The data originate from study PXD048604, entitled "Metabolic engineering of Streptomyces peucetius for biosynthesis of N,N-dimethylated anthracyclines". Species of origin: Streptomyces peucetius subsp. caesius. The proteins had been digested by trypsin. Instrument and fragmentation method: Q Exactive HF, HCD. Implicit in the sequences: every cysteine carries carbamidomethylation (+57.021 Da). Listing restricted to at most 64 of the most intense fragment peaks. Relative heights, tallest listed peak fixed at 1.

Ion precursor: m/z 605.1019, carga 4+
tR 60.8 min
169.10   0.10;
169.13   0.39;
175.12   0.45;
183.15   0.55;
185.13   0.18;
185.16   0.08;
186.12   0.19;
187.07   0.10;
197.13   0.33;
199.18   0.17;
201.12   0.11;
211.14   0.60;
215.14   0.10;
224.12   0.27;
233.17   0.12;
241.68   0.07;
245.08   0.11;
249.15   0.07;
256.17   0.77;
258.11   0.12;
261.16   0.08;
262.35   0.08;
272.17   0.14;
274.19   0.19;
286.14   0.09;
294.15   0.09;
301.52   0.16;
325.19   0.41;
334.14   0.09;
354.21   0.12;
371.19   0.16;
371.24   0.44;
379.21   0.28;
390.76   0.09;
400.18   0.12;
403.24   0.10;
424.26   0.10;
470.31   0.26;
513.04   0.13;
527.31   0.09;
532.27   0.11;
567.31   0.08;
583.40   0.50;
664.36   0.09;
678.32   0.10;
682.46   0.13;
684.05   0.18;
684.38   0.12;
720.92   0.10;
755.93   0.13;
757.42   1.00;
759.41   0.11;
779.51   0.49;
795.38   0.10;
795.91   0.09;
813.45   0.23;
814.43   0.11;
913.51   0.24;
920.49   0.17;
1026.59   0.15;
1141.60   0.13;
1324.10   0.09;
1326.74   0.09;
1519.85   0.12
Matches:
  AALLPLNVDALGKDLGVPKEEVR, 99%
Modified residues: none | Formula: C108H185N29O33 | Calculated monoisotopic mass: 2416.3690 Da | Error: +3.9 ppm | Intensity explained: 33% | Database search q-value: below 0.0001 | Measured neutral mass: 2416.378 Da | Order not fixed by the main ion series: A1-L3, L4-V8, A10-L11, G12-D14, G16-V17, P18-K19
Matched peaks: 175.12 [y1], 274.19 [y2], 532.27 [y4], 757.42 [y6], 379.21 [y6²⁺], 913.51 [y8], 1026.59 [y9], 1326.74 [y12], 755.93 [y14²⁺], 813.45 [y15²⁺], 256.17 [b3], 286.14 [internal VDA], 325.19 [internal PLN], 400.18 [internal NVDA]